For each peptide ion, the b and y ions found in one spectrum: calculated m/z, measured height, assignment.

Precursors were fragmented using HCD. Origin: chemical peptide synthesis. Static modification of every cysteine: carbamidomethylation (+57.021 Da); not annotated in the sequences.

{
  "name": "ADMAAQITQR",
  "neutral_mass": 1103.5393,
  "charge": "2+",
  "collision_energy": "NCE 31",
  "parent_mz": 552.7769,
  "mz": [175.119, 187.071, 303.178, 318.112, 358.706, 389.149, 404.225, 459.745, 460.186, 517.309, 588.245, 645.368, 716.405, 787.442, 918.483],
  "relInt": [42, 12, 12, 39, 3, 17, 36, 7, 7, 44, 3, 62, 100, 68, 15],
  "assignment": ["y1", "b2", "y2", "b3", "y6 2+", "b4", "y3", "y8 2+", "b5", "y4", "b6", "y5", "y6", "y7", "y8"]
}

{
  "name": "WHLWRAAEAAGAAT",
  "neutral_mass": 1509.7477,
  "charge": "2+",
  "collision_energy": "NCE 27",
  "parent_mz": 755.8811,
  "mz": [120.066, 191.103, 319.161, 324.146, 390.198, 437.230, 461.235, 525.767, 561.286, 590.278, 596.804, 623.309, 625.315, 660.833, 662.841, 696.352, 779.410, 850.447, 888.453, 921.484, 1050.527, 1074.533, 1121.564, 1187.617, 1192.601, 1249.623, 1320.660],
  "relInt": [6, 14, 3, 52, 3, 17, 4, 13, 26, 2, 28, 2, 100, 97, 7, 44, 2, 1, 3, 4, 7, 10, 7, 19, 9, 6, 8],
  "assignment": ["y1", "y2", "y4", "b2", "y5", "b3", "y6", "b8 2+", "b9 2+", "y7", "b10 2+", "b4", "b11 2+", "b12 2+", "y13 2+", "b13 2+", "b5", "b6", "y10", "b7", "b8", "y11", "b9", "y12", "b10", "b11", "b12"]
}

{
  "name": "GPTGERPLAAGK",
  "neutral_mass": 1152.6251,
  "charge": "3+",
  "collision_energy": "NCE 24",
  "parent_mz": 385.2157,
  "mz": [147.113, 155.081, 204.134, 256.129, 275.171, 346.208, 356.727, 421.248, 449.759, 500.283, 548.809, 556.345],
  "relInt": [4, 15, 6, 4, 4, 3, 3, 6, 52, 100, 2, 3],
  "assignment": ["y1", "b2", "y2", "b3", "y3", "y4", "y7 2+", "y8 2+", "y9 2+", "y10 2+", "y11 2+", "y6"]
}

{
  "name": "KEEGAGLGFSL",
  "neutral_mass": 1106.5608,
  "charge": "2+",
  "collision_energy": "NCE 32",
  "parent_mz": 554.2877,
  "mz": [132.102, 219.134, 258.145, 343.179, 366.202, 371.690, 387.187, 423.224, 488.740, 515.246, 572.267, 593.329, 685.352, 742.373, 889.441, 976.473],
  "relInt": [42, 100, 4, 3, 3, 4, 4, 2, 7, 9, 14, 1, 28, 62, 58, 21],
  "assignment": ["y1", "y2", "b2", "b7 2+", "y3", "b8 2+", "b3", "y4", "b10 2+", "b5", "b6", "y6", "b7", "b8", "b9", "b10"]
}

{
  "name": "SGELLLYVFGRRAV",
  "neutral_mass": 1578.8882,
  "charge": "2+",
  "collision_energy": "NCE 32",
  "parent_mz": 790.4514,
  "mz": [145.061, 189.123, 274.103, 345.224, 387.187, 484.277, 500.271, 540.819, 558.347, 597.361, 613.356, 653.903, 696.393, 705.415, 718.425, 731.912, 746.935, 776.419, 804.484, 875.487, 967.547, 1080.631, 1193.715, 1235.678],
  "relInt": [14, 2, 100, 17, 90, 12, 72, 13, 7, 13, 31, 88, 49, 32, 12, 18, 4, 18, 16, 9, 28, 20, 8, 7],
  "assignment": ["b2", "y2", "b3", "y3", "b4", "y8 2+", "b5", "y9 2+", "y5", "y10 2+", "b6", "y11 2+", "b12 2+", "y6", "y12 2+", "b13 2+", "y13 2+", "b7", "y7", "b8", "y8", "y9", "y10", "b11"]
}

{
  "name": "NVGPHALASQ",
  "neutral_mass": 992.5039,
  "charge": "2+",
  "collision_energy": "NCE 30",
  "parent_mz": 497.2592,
  "mz": [147.076, 214.119, 234.108, 271.140, 305.146, 424.225, 440.238, 489.267, 505.252, 576.289, 626.326, 689.373, 723.378, 760.410, 780.400, 847.442],
  "relInt": [100, 22, 48, 3, 4, 4, 2, 4, 3, 17, 6, 24, 6, 38, 32, 31],
  "assignment": ["y1", "b2", "y2", "b3", "y3", "b9 2+", "y9 2+", "y5", "b5", "b6", "y6", "b7", "y7", "b8", "y8", "b9"]
}

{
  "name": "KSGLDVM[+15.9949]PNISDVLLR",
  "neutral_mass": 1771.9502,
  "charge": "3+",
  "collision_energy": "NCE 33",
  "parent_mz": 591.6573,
  "mz": [175.119, 216.134, 288.203, 300.671, 374.189, 386.240, 401.287, 479.737, 500.355, 501.267, 513.801, 536.279, 579.795, 600.335, 615.382, 694.366, 702.414, 747.371, 815.499, 822.935, 929.541, 958.466, 1026.594],
  "relInt": [26, 3, 12, 4, 20, 7, 18, 4, 36, 32, 26, 9, 2, 85, 38, 1, 100, 49, 26, 1, 9, 10, 31],
  "assignment": ["y1", "b2", "y2", "b6 2+", "b7 2+", "b4", "y3", "b9 2+", "y4", "b5", "y9 2+", "b10 2+", "b11 2+", "b6", "y5", "y12 2+", "y6", "b7", "y7", "y15 2+", "y8", "b9", "y9"]
}